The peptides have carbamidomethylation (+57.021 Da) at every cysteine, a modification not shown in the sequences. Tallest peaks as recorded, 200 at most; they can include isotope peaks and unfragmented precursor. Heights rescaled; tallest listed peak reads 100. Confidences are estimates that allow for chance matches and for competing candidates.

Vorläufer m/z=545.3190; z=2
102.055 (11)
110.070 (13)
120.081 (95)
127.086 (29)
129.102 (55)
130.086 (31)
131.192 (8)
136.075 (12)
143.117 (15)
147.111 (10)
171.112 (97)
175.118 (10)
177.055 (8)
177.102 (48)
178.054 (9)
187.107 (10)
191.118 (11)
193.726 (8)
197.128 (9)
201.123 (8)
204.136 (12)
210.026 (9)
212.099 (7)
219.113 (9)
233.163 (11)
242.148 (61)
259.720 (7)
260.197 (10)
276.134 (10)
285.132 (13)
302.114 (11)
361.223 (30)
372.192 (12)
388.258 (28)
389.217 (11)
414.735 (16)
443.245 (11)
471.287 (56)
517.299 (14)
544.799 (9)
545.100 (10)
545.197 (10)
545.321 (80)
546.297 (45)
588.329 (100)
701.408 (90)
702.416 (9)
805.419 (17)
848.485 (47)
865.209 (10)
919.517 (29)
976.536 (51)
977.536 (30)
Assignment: LGAFIAEGALK (near certain, 99%)
PTMs: none
Chemical formula: C51H84N12O14
Monoisotopic mass: 1088.6230 Da
Precursor mass error: +0.4 ppm
Share of listed intensity explained: 62%
Backbone bonds with an ion: 9 of 10
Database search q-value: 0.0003
Protein match: UDP-N-acetylmuramoyl-tripeptide--D-alanyl-D-alanine ligase (murF, P96613)
Organism: Bacillus subtilis
Precursor neutral mass: 1088.623 Da
Order taken from the database: G8-A9
Assigned peaks:
102.055: immonium E
120.081: immonium F
129.102: y(1)-H2O+
130.086: y(1)-NH3+
143.117: a(2)+
147.111: y(1)+
171.112: b(2)+
191.118: internal-AF-CO
219.113: internal-AF
242.148: b(3)+
260.197: y(2)+
276.134: internal-GAF
361.223: a(4)+
388.258: y(4)+
389.217: b(4)+
517.299: y(5)+
588.329: y(6)+
701.408: y(7)+
702.416: y(7)+ isotope
848.485: y(8)+
919.517: y(9)+
976.536: y(10)+
977.536: y(10)+ isotope

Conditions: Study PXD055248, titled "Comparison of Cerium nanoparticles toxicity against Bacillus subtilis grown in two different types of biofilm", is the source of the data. The origin of the sample is Bacillus subtilis. The digesting enzyme was trypsin. Instrument | Q Exactive.